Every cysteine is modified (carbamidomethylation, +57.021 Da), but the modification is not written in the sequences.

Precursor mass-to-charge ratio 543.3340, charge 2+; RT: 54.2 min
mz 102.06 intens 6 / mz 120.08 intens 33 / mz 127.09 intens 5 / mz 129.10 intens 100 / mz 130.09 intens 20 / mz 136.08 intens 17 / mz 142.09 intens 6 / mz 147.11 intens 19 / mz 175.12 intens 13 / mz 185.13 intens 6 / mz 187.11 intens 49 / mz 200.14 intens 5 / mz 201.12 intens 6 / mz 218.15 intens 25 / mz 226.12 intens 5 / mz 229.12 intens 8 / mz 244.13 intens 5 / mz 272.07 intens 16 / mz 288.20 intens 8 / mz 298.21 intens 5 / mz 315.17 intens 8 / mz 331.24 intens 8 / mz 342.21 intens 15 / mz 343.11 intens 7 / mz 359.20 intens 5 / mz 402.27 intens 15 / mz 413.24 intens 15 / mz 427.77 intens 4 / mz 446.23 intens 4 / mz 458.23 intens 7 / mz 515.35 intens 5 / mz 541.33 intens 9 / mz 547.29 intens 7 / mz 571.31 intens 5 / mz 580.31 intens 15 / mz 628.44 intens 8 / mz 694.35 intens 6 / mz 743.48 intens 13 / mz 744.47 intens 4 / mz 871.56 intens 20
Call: DVKDLIALAK (very high)
Modifications: none
Chemical formula: C49H88N12O15
Theoretical neutral mass: 1084.6492 Da
Error: +3.9 ppm
Matched intensity: 62%
Bond coverage: 7 of 9
Order taken from the database: D1-V2, K3-D4
Assigned peaks: 129.10 (y1-18) | 130.09 (y1-17) | 147.11 (y1) | 187.11 (a2) | 200.14 (y2-18) | 201.12 (y2-17) | 218.15 (y2) | 298.21 (internal-LIA) | 331.24 (y3) | 342.21 (internal-DLI) | 402.27 (y4) | 413.24 (internal-DLIA) | 427.77 (y8-17(2+)) | 458.23 (b4) | 515.35 (y5) | 571.31 (b5) | 628.44 (y6) | 871.56 (y8)
Further peaks fit a co-eluting peptide: GTVTTSEIFFTSPSR/3 at m/z 543.94, with 175.12 (y1) | 359.20 (y3) | 446.23 (y4) | 547.29 (y5) | 694.35 (y6)

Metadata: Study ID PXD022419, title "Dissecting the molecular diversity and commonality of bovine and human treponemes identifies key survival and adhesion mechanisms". Sample details: material: cell pellet. Peptides were generated by digestion with trypsin. What were the spectra measured on? Q Exactive.